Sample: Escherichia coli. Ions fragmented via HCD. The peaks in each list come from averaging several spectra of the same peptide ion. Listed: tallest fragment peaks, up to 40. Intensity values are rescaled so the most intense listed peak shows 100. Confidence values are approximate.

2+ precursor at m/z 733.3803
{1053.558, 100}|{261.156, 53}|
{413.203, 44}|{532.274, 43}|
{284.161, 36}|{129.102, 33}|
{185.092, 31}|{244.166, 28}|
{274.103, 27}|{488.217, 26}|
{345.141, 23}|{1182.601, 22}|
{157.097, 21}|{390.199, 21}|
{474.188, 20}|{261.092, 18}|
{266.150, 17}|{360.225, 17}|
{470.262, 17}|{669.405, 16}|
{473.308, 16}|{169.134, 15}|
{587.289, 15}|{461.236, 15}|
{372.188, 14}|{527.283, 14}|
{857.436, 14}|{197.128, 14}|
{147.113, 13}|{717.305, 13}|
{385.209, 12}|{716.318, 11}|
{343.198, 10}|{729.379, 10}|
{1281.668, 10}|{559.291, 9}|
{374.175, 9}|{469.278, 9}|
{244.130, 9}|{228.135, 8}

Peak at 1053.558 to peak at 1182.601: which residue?
It works out to 129.043, which fits glutamate (E) (residue mass 129.043).

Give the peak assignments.
1053.558 -> y10 | 413.203 -> b4 | 284.161 -> b3 | 129.102 -> y1-18 | 185.092 -> b2 | 244.166 -> y2 | 1182.601 -> y11 | 157.097 -> a2 | 266.150 -> b3-18 | 470.262 -> y4 | 169.134 -> internal PV-28 | 527.283 -> y10^2+ | 857.436 -> y8 | 197.128 -> internal PV | 147.113 -> y1 | 385.209 -> a4 | 729.379 -> y7 | 1281.668 -> y12 | 228.135 -> internal VQ

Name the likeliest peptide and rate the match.
SPVEPVQSTAPQ(deam)PK 95%

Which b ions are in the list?
b2, b3 and b4.

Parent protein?
Outer membrane lipoprotein RcsF (rcsF, P69411), residues 22 to 35.